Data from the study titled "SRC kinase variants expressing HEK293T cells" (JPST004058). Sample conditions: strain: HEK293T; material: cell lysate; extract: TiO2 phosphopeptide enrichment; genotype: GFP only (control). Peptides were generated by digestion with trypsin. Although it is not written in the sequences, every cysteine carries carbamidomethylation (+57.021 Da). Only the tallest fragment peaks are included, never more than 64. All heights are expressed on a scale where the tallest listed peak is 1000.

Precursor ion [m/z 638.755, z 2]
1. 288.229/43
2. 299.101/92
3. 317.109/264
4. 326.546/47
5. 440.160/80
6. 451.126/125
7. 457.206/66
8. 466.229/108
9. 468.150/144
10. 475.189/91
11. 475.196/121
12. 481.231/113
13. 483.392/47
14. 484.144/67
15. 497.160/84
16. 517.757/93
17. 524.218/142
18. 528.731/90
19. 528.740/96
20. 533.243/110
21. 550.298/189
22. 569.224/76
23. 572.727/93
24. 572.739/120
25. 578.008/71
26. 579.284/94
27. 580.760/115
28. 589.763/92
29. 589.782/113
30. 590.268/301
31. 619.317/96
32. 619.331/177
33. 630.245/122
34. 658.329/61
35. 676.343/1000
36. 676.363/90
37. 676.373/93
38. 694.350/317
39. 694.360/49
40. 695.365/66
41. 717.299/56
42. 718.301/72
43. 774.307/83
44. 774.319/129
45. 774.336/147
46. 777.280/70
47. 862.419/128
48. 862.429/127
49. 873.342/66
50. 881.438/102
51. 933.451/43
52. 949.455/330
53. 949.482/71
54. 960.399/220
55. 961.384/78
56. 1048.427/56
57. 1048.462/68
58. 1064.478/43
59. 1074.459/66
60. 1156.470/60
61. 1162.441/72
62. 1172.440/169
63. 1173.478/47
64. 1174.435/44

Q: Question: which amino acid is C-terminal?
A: Arginine, written R.

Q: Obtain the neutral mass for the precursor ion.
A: 1275.495 Da, obtained as 2 × (m/z − 1.00728).

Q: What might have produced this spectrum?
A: NDSWGS[Phospho]FDLR
Estimated confidence: very high, 99%

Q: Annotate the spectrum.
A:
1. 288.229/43 ?
2. 299.101/92 b3-H2O+
3. 317.109/264 b3+
4. 326.546/47 ?
5. 440.160/80 ?
6. 451.126/125 ?
7. 457.206/66 ?
8. 466.229/108 ?
9. 468.150/144 ?
10. 475.189/91 ?
11. 475.196/121 ?
12. 481.231/113 ?
13. 483.392/47 ?
14. 484.144/67 ?
15. 497.160/84 ?
16. 517.757/93 ?
17. 524.218/142 y8++
18. 528.731/90 ?
19. 528.740/96 ?
20. 533.243/110 ?
21. 550.298/189 y4+
22. 569.224/76 ?
23. 572.727/93 y9-H2O++
24. 572.739/120 ?
25. 578.008/71 ?
26. 579.284/94 ?
27. 580.760/115 ?
28. 589.763/92 parent-H3PO4++
29. 589.782/113 ?
30. 590.268/301 ?
31. 619.317/96 y5-H3PO4+
32. 619.331/177 ?
33. 630.245/122 parent-NH3++
34. 658.329/61 ?
35. 676.343/1000 y6-H3PO4+
36. 676.363/90 ?
37. 676.373/93 ?
38. 694.350/317 ?
39. 694.360/49 ?
40. 695.365/66 ?
41. 717.299/56 y5+
42. 718.301/72 ?
43. 774.307/83 ?
44. 774.319/129 y6+
45. 774.336/147 ?
46. 777.280/70 ?
47. 862.419/128 y7-H3PO4+
48. 862.429/127 ?
49. 873.342/66 ?
50. 881.438/102 ?
51. 933.451/43 ?
52. 949.455/330 y8-H3PO4+
53. 949.482/71 ?
54. 960.399/220 y7+
55. 961.384/78 ?
56. 1048.427/56 ?
57. 1048.462/68 ?
58. 1064.478/43 y9-H3PO4+
59. 1074.459/66 ?
60. 1156.470/60 ?
61. 1162.441/72 ?
62. 1172.440/169 ?
63. 1173.478/47 ?
64. 1174.435/44 ?